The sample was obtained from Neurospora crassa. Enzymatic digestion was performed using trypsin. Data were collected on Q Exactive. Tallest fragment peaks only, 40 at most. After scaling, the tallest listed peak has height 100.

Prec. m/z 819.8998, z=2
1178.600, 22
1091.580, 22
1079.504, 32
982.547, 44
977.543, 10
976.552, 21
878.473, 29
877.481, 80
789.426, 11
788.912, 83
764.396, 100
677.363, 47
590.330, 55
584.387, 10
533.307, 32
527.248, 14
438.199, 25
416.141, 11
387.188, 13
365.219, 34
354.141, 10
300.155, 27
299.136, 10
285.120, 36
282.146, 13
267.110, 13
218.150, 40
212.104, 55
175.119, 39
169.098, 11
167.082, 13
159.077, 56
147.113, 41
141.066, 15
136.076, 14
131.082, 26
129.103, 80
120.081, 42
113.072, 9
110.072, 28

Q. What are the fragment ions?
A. imm. F 120.081; y(1)-18 129.103; a(2) 131.082; b(2)-18 141.066; y(1) 147.113; b(2) 159.077; PA internal 169.098; b(3)-18 212.104; y(2) 218.150; b(4)-18 299.136; y(3) 365.219; y(5) 533.307; y(6) 590.330; y(7) 677.363; y(8) 764.396; y(9) 877.481; y(10) 976.552; y(11) 1091.580; y(12) 1178.600

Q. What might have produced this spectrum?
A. {"ASASGSSDVLSSGPAFAK": "secure, 99%"}

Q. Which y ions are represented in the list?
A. y1, y2, y3, y5, y6, y7, y8, y9, y10, y11 and y12.